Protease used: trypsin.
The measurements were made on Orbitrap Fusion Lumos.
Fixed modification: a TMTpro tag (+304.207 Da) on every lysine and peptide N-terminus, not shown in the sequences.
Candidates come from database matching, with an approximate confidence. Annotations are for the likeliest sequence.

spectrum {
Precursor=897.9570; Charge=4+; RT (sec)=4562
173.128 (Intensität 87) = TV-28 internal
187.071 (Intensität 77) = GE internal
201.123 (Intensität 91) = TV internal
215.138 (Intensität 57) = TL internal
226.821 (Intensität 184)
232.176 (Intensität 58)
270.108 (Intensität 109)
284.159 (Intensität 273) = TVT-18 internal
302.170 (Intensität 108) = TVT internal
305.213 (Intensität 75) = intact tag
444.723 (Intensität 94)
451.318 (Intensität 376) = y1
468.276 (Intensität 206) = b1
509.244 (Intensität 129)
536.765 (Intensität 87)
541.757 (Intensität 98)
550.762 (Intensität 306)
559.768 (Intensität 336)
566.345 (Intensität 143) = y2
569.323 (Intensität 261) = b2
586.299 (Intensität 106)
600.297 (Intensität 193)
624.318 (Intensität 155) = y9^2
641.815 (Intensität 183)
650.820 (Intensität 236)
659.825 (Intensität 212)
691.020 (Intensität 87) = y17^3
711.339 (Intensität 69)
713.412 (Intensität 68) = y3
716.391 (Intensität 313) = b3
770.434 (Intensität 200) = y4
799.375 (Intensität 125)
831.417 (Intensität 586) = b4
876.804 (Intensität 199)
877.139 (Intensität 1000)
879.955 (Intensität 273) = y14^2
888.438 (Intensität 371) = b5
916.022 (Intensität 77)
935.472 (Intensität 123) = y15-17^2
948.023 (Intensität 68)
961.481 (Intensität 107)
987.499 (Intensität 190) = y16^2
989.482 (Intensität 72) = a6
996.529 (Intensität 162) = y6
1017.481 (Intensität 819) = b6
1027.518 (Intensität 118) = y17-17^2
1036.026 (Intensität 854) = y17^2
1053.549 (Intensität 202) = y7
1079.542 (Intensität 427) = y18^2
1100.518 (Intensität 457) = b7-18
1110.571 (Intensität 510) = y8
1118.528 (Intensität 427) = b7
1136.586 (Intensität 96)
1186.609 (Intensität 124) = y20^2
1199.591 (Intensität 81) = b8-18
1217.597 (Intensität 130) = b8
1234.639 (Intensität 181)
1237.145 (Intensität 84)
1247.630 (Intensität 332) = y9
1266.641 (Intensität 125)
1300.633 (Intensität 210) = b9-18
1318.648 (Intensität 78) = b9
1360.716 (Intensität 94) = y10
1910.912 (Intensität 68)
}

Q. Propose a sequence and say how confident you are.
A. YTFDGETVTLSPSQGVNQLHGGPEGFDK
Match confidence: high

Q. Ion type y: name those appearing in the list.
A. y1, y2, y3, y4, y6, y7, y8, y9, y10, y14, y16, y17, y18 and y20.

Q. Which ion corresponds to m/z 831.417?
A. What appears at m/z 831.417 is b4, namely the first 4 residues (YTFD), charge 1+.

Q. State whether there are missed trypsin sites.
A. Count: 0.

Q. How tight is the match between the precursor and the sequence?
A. theoretical_mz=897.9580; error=-1.1 ppm.